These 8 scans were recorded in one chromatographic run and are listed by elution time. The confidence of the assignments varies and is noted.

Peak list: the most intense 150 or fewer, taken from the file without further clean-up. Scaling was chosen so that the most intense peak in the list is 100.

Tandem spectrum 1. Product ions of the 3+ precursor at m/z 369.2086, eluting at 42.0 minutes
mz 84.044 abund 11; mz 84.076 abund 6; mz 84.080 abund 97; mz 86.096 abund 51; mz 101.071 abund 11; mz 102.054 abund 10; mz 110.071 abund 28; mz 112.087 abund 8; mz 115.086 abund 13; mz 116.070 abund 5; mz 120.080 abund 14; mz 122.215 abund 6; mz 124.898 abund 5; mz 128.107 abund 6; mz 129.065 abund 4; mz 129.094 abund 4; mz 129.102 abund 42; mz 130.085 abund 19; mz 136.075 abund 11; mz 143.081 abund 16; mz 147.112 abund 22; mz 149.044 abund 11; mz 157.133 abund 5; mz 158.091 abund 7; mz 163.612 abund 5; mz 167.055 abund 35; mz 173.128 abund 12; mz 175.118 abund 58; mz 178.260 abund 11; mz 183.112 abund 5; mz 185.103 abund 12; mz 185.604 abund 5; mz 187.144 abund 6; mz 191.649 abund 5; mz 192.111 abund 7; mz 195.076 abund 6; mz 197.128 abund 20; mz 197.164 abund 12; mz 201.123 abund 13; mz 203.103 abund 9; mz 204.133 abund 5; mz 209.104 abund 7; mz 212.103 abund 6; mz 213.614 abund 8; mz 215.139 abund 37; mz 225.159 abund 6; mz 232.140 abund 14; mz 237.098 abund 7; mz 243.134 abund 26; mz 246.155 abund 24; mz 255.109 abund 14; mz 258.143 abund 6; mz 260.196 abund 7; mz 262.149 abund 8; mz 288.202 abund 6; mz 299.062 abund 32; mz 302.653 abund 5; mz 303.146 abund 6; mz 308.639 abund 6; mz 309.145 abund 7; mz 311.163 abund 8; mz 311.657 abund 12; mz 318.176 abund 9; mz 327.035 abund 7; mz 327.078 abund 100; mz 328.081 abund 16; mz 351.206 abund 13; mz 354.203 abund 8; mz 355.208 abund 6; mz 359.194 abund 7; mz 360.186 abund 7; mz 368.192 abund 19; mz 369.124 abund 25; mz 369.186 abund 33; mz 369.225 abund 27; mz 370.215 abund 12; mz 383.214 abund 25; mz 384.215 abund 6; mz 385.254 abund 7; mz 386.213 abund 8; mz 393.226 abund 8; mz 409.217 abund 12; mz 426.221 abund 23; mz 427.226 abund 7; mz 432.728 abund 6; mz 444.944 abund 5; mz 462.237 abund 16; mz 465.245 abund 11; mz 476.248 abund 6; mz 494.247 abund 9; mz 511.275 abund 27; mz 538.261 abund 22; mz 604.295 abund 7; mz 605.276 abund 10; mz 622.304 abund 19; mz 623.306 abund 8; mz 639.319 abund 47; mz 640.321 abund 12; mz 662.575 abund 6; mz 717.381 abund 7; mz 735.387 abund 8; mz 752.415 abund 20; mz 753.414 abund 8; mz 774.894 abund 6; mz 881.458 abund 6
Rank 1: unidentified

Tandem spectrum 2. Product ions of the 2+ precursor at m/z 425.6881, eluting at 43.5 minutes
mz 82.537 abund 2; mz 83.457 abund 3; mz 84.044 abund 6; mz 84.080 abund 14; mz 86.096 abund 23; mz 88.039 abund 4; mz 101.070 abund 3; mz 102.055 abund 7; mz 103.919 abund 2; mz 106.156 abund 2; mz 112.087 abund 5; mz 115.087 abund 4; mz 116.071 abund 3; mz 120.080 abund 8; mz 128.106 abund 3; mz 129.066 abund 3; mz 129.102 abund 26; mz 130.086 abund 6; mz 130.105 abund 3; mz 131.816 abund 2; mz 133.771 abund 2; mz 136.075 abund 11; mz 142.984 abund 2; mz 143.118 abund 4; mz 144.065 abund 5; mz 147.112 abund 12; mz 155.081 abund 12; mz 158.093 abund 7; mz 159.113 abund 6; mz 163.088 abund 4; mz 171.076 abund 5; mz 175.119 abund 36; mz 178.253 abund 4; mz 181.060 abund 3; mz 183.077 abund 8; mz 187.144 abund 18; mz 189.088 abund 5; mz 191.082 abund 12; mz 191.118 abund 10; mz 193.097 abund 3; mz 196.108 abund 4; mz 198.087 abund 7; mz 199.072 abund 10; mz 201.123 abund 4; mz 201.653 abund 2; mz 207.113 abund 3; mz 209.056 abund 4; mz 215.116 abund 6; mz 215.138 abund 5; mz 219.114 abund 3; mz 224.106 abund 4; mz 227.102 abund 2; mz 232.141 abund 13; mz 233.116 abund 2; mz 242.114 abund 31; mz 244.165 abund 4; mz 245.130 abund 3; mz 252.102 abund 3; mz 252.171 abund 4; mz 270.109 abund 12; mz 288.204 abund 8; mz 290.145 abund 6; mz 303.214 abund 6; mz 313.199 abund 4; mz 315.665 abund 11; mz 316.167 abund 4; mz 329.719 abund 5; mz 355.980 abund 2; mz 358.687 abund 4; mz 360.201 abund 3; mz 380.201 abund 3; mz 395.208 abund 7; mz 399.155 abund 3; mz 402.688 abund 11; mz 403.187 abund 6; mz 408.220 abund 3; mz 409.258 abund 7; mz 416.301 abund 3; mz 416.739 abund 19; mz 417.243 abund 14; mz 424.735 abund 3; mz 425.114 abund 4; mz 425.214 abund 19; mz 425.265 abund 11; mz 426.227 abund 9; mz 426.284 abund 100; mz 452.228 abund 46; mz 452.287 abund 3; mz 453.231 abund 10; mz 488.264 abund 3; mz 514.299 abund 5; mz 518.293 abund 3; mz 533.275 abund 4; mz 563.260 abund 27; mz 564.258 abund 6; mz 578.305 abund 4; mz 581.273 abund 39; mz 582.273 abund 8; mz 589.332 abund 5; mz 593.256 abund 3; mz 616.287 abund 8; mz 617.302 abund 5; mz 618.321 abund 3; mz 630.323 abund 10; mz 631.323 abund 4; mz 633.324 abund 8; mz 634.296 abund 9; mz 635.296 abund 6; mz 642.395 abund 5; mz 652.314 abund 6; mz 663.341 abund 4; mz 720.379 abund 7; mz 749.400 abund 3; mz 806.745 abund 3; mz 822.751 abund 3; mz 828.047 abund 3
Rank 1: DT(-h2o)AEGYGR (0.50) or D(-h2o)TAEGYGR (0.40)
Assignments (top candidate):
m/z 452.23: y4
m/z 581.27: y5
m/z 175.12: y1
m/z 242.11: a3
m/z 563.26: y5-H2O
m/z 232.14: y2
m/z 270.11: b3
m/z 136.08: immonium Y
m/z 199.07: b2
m/z 453.23: y4 isotope
m/z 634.30: y6-H2O
m/z 582.27: y5 isotope
m/z 158.09: y1-NH3
m/z 395.21: y3
m/z 102.06: immonium E
m/z 84.04: immonium E-H2O
m/z 652.31: y6
m/z 215.12: y2-NH3
m/z 635.30: y6-H2O isotope
m/z 564.26: y5-H2O isotope
m/z 112.09: immonium R-NH3
m/z 171.08: a2
m/z 88.04: a1
m/z 252.10: b3-H2O
m/z 181.06: b2-H2O
m/z 399.16: b4

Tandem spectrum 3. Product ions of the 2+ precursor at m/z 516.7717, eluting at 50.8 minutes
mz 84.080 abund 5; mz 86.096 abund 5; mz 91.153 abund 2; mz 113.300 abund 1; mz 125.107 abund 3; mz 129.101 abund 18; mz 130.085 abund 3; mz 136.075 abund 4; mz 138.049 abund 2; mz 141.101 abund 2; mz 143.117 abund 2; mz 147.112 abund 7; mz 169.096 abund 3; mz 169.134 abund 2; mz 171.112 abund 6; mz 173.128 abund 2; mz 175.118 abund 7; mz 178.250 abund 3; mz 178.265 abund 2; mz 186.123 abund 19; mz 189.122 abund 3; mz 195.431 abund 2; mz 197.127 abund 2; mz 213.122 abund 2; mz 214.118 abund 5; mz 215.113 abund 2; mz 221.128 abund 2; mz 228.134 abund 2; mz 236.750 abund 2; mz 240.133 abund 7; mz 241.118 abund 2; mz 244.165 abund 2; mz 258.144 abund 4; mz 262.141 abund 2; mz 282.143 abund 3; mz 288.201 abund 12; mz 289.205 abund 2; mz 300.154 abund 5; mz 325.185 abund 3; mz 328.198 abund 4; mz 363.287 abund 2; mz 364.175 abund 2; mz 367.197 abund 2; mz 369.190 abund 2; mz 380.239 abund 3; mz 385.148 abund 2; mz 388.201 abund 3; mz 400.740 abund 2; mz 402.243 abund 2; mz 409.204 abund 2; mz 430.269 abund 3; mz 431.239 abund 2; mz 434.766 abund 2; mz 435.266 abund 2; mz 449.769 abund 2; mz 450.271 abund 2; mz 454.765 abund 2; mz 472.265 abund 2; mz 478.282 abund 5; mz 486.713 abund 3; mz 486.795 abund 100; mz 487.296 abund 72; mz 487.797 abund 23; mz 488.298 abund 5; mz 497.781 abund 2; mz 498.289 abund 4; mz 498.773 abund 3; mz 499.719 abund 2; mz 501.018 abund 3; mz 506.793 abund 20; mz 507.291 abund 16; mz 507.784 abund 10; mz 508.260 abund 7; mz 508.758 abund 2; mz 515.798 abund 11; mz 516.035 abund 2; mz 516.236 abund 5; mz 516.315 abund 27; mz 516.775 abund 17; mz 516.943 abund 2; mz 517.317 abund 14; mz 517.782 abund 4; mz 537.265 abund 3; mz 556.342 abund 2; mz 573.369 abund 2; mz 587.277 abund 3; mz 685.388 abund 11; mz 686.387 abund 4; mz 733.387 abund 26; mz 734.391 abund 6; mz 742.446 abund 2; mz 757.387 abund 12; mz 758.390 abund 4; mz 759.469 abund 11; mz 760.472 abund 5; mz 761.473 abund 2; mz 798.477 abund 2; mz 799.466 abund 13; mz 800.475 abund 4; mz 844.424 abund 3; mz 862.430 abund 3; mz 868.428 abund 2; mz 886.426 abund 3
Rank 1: (ac)-KEPVQFDK (0.50) or K(ac)EPVQFDK (0.40)
Assignments (top candidate):
m/z 733.39: y6
m/z 129.10: y1-H2O
m/z 147.11: y1
m/z 508.26: parent-NH3++
m/z 171.11: b1
m/z 734.39: y6 isotope
m/z 300.15: b2
m/z 84.08: immonium K-NH3
m/z 282.14: b2-H2O
m/z 130.09: y1-NH3
m/z 886.43: b7
m/z 862.43: y7
m/z 844.42: y7-H2O
m/z 537.27: y4
m/z 367.20: y6++
m/z 143.12: a1
m/z 409.20: y3
m/z 508.76: parent-NH3++ isotope
m/z 262.14: y2
m/z 868.43: b7-H2O

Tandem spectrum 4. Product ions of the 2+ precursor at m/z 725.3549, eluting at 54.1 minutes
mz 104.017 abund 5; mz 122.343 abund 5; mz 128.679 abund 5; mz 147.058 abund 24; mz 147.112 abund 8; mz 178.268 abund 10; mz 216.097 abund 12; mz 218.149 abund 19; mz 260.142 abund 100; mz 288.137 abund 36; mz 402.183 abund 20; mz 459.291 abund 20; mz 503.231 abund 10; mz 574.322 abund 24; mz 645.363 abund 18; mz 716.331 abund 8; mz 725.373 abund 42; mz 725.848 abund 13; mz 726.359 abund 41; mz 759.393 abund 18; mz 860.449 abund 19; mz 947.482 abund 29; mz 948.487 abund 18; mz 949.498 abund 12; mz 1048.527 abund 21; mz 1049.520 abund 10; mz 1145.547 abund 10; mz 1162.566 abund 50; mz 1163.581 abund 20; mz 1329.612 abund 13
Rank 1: C[+71.0371]LNTSTNAN[+0.9840]GAIAK (0.90)
Assignments:
m/z 260.14: a2
m/z 1162.57: y12
m/z 288.14: b2
m/z 947.48: y10
m/z 574.32: y6
m/z 147.06: a1
m/z 1048.53: y11
m/z 459.29: y5
m/z 402.18: b3
m/z 218.15: y2
m/z 860.45: y9
m/z 645.36: y7
m/z 948.49: y10 isotope
m/z 759.39: y8
m/z 949.50: y10 2nd isotope
m/z 216.10: internal-NT
m/z 1145.55: y12-NH3
m/z 503.23: b4
m/z 147.11: y1

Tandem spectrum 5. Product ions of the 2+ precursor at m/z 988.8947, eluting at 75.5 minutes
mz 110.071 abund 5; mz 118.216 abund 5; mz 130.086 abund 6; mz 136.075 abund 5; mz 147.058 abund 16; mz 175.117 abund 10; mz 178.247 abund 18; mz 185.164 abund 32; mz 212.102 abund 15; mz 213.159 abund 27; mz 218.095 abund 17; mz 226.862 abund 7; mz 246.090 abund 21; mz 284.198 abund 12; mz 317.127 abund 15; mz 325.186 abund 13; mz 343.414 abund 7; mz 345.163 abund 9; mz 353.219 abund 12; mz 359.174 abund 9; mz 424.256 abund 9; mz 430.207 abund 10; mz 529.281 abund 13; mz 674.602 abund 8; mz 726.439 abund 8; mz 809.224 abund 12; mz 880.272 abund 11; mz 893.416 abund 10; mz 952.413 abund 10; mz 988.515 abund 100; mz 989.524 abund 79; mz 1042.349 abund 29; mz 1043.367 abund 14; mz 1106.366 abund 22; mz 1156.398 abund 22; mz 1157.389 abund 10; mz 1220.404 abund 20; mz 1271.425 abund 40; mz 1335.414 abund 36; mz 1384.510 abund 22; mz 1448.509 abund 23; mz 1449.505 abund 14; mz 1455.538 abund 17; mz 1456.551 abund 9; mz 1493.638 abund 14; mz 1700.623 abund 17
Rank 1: VIAC(pam)AIDNPEAC(pam)EM(ox)C(pam)SG, carrying a sodium ion in place of a proton (+21.982 Da) at an undetermined site (0.40) or none of these (0.60)
Assignments:
m/z 1271.43: y11-CH4SO
m/z 1335.41: y11
m/z 185.16: a2
m/z 213.16: b2
m/z 1448.51: y12
m/z 1156.40: y10-CH4SO
m/z 1106.37: y9
m/z 1384.51: y12-CH4SO
m/z 1220.40: y10
m/z 317.13: internal-AC[+71.0371]A
m/z 1449.51: y12 isotope
m/z 1493.64: b13
m/z 529.28: b5
m/z 284.20: b3
m/z 809.22: y6
m/z 880.27: y7
m/z 359.17: internal-IAC[+71.0371]

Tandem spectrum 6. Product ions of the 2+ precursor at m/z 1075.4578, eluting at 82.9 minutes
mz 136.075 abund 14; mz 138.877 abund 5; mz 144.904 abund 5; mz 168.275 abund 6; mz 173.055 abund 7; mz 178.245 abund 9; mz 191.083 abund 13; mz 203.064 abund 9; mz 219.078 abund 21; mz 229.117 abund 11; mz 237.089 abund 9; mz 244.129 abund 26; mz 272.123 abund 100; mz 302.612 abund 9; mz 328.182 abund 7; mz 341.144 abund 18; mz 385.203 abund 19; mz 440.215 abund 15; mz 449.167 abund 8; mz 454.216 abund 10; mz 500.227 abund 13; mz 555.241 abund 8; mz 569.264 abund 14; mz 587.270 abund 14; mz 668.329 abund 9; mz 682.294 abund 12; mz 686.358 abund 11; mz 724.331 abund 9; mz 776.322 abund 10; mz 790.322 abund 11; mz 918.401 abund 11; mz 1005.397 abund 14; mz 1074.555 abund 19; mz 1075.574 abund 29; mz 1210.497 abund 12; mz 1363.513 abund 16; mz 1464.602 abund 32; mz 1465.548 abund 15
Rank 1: DGVLDSVTDQDSKDSTYSMS (0.90)
Calculated mass: 2148.9005 Da; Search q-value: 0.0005; Order taken from the database: D1-G2, D9-D11, K13-S18, M19-S20
Assignments:
m/z 272.12: b3
m/z 1464.60: y13
m/z 244.13: a3
m/z 219.08: y2-H2O
m/z 385.20: b4
m/z 1363.51: y12
m/z 569.26: b6-H2O
m/z 1005.40: y9
m/z 136.08: immonium Y
m/z 587.27: b6
m/z 500.23: b5
m/z 918.40: y8
m/z 229.12: internal-LD
m/z 237.09: y2
m/z 203.06: internal-DS
m/z 668.33: b7-H2O
m/z 328.18: internal-VLD
m/z 173.06: b2

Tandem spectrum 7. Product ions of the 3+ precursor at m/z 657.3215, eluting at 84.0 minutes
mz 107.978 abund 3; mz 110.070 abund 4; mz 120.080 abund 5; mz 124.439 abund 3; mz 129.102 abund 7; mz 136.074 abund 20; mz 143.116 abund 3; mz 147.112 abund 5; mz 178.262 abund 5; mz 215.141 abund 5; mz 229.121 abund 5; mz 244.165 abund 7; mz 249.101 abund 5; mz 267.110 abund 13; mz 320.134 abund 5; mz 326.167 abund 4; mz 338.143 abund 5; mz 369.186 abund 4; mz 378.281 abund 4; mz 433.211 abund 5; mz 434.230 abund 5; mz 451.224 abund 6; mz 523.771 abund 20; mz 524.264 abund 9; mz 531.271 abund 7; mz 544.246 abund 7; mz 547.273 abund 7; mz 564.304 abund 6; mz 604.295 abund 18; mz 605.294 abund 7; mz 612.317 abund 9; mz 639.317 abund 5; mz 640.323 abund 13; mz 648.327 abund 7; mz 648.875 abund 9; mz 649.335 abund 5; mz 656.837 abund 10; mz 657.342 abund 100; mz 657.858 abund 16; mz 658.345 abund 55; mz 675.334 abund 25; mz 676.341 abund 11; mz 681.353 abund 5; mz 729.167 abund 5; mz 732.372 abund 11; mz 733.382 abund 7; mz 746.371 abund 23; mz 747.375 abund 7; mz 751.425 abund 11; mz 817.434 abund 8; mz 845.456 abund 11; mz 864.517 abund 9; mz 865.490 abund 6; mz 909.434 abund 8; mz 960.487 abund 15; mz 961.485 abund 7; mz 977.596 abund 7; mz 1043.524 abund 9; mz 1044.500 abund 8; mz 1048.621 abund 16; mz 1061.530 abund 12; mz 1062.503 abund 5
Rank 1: REEIFGLDTYAAGS(fo)TSPK (0.40) or REEIFGLDTYAAGSTS(fo)PK (0.40) or REEIFGLDTYAAGST(fo)SPK (0.10)
Assignments (top candidate):
m/z 675.33: y7
m/z 746.37: y8
m/z 136.07: immonium Y
m/z 604.30: y6
m/z 960.49: b8
m/z 1061.53: b9
m/z 676.34: y7 isotope
m/z 732.37: b6
m/z 845.46: b7
m/z 1043.52: b9-H2O
m/z 909.43: y9
m/z 1044.50: b9-NH3
m/z 547.27: y5
m/z 605.29: y17+++
m/z 648.33: b11++
m/z 129.10: y1-H2O
m/z 747.38: y8 isotope
m/z 244.17: y2
m/z 733.38: b6 isotope
m/z 531.27: b9++
m/z 961.49: b8 isotope
m/z 147.11: y1
m/z 639.32: b11-H2O++
m/z 120.08: immonium F
m/z 229.12: internal-LD
m/z 433.21: internal-FGLD

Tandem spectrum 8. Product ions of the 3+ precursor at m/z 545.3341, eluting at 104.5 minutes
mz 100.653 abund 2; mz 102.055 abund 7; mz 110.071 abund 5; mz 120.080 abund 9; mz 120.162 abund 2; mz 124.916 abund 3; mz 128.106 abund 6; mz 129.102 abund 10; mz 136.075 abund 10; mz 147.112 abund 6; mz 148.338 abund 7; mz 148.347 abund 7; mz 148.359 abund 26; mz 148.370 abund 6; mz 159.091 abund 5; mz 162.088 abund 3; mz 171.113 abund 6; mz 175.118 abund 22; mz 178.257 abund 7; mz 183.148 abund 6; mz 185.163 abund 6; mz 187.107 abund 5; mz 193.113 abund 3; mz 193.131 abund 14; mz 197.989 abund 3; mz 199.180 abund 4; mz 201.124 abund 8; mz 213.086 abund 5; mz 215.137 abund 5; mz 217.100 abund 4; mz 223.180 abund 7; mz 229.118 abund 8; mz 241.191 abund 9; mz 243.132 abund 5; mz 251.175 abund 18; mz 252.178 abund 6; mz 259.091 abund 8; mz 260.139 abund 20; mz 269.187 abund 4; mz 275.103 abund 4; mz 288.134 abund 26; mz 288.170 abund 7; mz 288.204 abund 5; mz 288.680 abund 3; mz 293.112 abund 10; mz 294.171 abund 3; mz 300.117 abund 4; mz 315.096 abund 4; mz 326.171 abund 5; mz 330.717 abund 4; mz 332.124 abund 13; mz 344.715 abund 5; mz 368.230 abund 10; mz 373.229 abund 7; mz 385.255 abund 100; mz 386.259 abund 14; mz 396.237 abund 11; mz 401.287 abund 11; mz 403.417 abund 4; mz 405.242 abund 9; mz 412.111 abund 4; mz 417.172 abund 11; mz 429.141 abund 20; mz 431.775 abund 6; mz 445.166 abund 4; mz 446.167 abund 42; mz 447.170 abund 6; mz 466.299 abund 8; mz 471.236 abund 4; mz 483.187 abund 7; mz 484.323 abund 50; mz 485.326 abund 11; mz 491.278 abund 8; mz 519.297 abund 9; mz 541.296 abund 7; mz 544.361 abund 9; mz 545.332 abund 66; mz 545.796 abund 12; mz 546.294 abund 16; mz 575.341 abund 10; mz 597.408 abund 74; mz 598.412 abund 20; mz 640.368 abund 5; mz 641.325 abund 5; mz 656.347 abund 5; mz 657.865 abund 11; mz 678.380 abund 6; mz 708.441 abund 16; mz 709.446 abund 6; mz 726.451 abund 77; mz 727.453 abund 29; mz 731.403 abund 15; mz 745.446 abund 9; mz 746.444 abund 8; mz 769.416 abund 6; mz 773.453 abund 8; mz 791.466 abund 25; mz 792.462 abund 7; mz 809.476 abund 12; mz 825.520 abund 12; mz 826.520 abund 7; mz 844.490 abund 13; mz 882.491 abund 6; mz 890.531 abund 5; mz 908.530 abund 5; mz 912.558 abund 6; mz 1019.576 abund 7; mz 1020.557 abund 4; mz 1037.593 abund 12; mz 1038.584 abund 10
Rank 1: (ac)-LLKPDLSVELVPLR (0.60) or none of these (0.40)
Assignments:
m/z 385.26: y3
m/z 726.45: y6
m/z 597.41: y5
m/z 545.33: parent+++
m/z 484.32: y4
m/z 727.45: y6 isotope
m/z 791.47: b7-H2O
m/z 175.12: y1
m/z 598.41: y5 isotope
m/z 251.18: b2-H2O
m/z 708.44: y6-H2O
m/z 193.13: y3++
m/z 386.26: y3 isotope
m/z 1037.59: b9
m/z 809.48: b7
m/z 825.52: y7
m/z 485.33: y4 isotope
m/z 396.24: b7-H2O++
m/z 368.23: y3-NH3
m/z 405.24: b7++
m/z 519.30: b9++
m/z 241.19: a2
m/z 229.12: internal-DL
m/z 201.12: internal-LS
m/z 826.52: y7 isotope
m/z 102.06: immonium E
m/z 1019.58: b9-H2O
m/z 792.46: b7-H2O isotope
m/z 128.11: a1
m/z 252.18: b2-H2O isotope
m/z 709.45: y6-H2O isotope
m/z 912.56: y8
m/z 187.11: internal-SV
m/z 890.53: b8-H2O
m/z 326.17: internal-PDL
m/z 213.09: internal-PD
m/z 243.13: internal-EL
m/z 215.14: internal-EL-CO
m/z 288.20: y2
m/z 1020.56: b9-NH3
m/z 269.19: b2

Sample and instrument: Peptides were produced with trypsin as the protease. Which fragmentation method? HCD.